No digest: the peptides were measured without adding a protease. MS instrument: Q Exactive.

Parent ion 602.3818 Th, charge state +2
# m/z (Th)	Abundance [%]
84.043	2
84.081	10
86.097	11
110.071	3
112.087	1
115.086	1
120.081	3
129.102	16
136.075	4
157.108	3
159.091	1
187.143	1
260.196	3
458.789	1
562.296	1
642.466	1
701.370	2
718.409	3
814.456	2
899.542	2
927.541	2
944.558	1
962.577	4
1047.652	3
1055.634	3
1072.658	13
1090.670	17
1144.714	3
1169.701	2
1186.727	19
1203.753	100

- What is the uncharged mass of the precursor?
  First m/z − 1.00728, then × 2: 1202.749 Da.

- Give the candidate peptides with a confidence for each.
  RYLERLIKL
Posterior probability: 0.99

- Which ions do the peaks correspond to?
  1203.753 [p]; 1072.658 [b8]; 86.097 [imm. L/I]; 84.081 [imm. K-NH3]; 136.075 [imm. Y]; 1055.634 [b8-NH3]; 260.196 [y2]; 1047.652 [y8]; 927.541 [b7-NH3]; 814.456 [b6-NH3]; 701.370 [b5-NH3]; 84.043 [imm. E-H2O]; 562.296 [b4]; 944.558 [b7]; 112.087 [imm. R-NH3]; 642.466 [y5]

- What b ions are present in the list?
  b4, b7 and b8.

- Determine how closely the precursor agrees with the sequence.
  Calculated m/z: 602.3822; error: -0.7 ppm.

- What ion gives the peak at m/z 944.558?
  m/z: 944.558 | Ion: b7 | Description: the first 7 residues (RYLERLI), charge 1+

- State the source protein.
  Thimet oligopeptidase (THOP1, P52888), residues 140 to 148.